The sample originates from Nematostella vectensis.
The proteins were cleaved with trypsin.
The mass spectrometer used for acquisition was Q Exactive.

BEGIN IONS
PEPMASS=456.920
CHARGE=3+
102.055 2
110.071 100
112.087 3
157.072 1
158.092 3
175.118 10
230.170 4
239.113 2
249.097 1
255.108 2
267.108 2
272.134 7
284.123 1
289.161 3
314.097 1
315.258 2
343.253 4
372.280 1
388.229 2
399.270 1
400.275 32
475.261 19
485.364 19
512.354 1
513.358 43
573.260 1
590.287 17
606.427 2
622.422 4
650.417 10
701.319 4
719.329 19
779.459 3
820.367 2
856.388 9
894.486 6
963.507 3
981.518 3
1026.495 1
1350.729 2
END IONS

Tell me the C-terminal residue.
Arginine, R.

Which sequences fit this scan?
(+229.16)-LGIHEDSVNR 0.99

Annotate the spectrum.
110.071 = imm(H); 513.358 = b3; 400.275 = b2; 719.329 = y6; 475.261 = y4; 485.364 = a3; 590.287 = y5; 175.118 = y1; 650.417 = b4; 856.388 = y7; 272.134 = y2-NH3; 894.486 = b6; 622.422 = a4; 343.253 = b1; 701.319 = y6-H2O; 230.170 = cleaved tag; 963.507 = b7-H2O; 779.459 = b5; 112.087 = imm(R-NH3); 289.161 = y2; 981.518 = b7; 158.092 = y1-NH3; 102.055 = imm(E); 388.229 = y3; 267.108 = int. HE; 239.113 = int. HE-CO; 315.258 = a1; 573.260 = y5-NH3; 372.280 = a2; 1026.495 = y9; 249.097 = int. HE-H2O

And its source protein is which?
Histidine kinase/HSP90-like ATPase domain-containing protein (NEMVEDRAFT_v1g178640, A7RJ66), residues 441 to 450; the same sequence is also encoded elsewhere (other genes: 1).

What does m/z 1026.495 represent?
Peak at m/z 1026.495, assigned y9: the last 9 residues (GIHEDSVNR), charge 1+.

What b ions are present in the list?
b1, b2, b3, b4, b5, b6 and b7.

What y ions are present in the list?
y1, y2, y3, y4, y5, y6, y7 and y9.